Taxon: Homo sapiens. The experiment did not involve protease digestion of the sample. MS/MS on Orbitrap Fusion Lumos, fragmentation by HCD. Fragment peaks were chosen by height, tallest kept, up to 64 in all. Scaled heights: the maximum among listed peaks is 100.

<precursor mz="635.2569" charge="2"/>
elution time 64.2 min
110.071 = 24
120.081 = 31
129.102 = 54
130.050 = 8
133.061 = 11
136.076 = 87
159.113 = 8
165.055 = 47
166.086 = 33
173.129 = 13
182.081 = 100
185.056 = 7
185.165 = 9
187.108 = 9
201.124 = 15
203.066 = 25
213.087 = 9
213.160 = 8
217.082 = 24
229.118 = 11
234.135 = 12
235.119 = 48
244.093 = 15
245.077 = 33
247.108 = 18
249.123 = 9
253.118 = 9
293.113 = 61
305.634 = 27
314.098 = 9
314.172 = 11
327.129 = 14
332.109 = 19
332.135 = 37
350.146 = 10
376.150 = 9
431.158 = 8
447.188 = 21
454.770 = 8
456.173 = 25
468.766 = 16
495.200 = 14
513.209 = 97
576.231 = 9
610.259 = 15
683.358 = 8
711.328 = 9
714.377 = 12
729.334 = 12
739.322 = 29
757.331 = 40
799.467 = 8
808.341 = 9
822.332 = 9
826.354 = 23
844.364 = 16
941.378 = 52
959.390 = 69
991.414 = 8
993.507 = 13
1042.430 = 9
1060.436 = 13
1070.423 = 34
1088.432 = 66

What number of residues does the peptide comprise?
10 amino acid residues.

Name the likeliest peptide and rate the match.
HPDYPFSDEY - 99%

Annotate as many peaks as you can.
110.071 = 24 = imm H
120.081 = 31 = imm F
129.102 = 54 = ?
130.050 = 8 = ?
133.061 = 11 = ?
136.076 = 87 = imm Y
159.113 = 8 = ?
165.055 = 47 = ?
166.086 = 33 = ?
173.129 = 13 = ?
182.081 = 100 = y1+
185.056 = 7 = internal-SD-H2O
185.165 = 9 = ?
187.108 = 9 = ?
201.124 = 15 = ?
203.066 = 25 = internal-SD
213.087 = 9 = internal-PD
213.160 = 8 = ?
217.082 = 24 = internal-DE-CO
229.118 = 11 = ?
234.135 = 12 = ?
235.119 = 48 = b2+
244.093 = 15 = ?
245.077 = 33 = internal-DE
247.108 = 18 = ?
249.123 = 9 = ?
253.118 = 9 = ?
293.113 = 61 = y2-H2O+
305.634 = 27 = b5++
314.098 = 9 = internal-SDE-H2O
314.172 = 11 = ?
327.129 = 14 = ?
332.109 = 19 = internal-SDE
332.135 = 37 = b3-H2O+
350.146 = 10 = b3+
376.150 = 9 = internal-PDY
431.158 = 8 = ?
447.188 = 21 = internal-PFSD
454.770 = 8 = ?
456.173 = 25 = ?
468.766 = 16 = ?
495.200 = 14 = b4-H2O+
513.209 = 97 = b4+
576.231 = 9 = internal-PFSDE
610.259 = 15 = b5+
683.358 = 8 = ?
711.328 = 9 = ?
714.377 = 12 = ?
729.334 = 12 = a6+
739.322 = 29 = b6-H2O+
757.331 = 40 = b6+
799.467 = 8 = ?
808.341 = 9 = ?
822.332 = 9 = ?
826.354 = 23 = b7-H2O+
844.364 = 16 = b7+
941.378 = 52 = b8-H2O+
959.390 = 69 = b8+
991.414 = 8 = ?
993.507 = 13 = ?
1042.430 = 9 = ?
1060.436 = 13 = a9+
1070.423 = 34 = b9-H2O+
1088.432 = 66 = b9+

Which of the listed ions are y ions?
y1.

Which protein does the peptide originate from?
Aldo-keto reductase family 1 member C4 (AKR1C4, P17516), residues 314 to 323.

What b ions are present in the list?
b2, b3, b4, b5, b6, b7, b8 and b9.